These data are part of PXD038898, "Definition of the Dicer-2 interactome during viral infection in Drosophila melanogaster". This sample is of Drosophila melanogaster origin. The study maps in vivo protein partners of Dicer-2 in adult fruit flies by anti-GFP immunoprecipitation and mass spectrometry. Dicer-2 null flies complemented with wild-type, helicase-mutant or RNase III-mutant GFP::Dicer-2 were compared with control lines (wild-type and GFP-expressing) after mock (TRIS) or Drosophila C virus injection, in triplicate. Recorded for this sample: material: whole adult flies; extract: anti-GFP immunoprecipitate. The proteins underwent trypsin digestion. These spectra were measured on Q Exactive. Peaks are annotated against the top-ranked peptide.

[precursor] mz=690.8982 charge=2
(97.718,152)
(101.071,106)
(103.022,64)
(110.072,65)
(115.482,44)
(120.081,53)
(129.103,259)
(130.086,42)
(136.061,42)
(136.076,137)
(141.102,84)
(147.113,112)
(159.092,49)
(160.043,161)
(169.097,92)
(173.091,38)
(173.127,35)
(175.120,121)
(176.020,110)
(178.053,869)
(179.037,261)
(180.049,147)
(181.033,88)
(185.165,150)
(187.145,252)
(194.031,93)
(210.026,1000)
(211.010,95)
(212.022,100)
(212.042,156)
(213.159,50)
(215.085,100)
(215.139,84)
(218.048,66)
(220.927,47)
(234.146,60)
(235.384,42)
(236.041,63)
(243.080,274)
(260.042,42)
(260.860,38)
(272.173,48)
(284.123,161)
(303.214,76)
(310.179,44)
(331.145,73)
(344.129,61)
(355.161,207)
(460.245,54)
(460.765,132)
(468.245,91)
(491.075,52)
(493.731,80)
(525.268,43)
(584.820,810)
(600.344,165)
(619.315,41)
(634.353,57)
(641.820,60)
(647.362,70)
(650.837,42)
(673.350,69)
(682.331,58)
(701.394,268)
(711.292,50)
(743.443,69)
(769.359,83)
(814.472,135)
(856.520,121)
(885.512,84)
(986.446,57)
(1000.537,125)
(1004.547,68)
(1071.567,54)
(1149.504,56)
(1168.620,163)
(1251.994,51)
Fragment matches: 175.120 = y_1; 303.214 = y_2; 600.344 = y_5; 701.394 = y_6; 814.472 = y_7; 885.512 = y_8; 1000.537 = y_9; 1071.567 = y_10; 1168.620 = y_11; 584.820 = y_11++; 634.353 = y_12++; 213.159 = b_2; 185.165 = a_2; 284.123 = internal-PAD; 355.161 = internal-PADA; 468.245 = internal-PADAI
Likeliest peptide: IVPADAITPAEKR
Certainty: very strong
Competing matches: none
Mods: none; Formula: C61H105N17O19; Error: +3.3 ppm; Protein match: Mediator of RNA polymerase II transcription subunit 14 (MED14, Q9W0P8); Location: 163-175; Protein's organism: Drosophila melanogaster; Measured neutral mass: 1379.782 Da; Residues the ladder does not order: P9-E11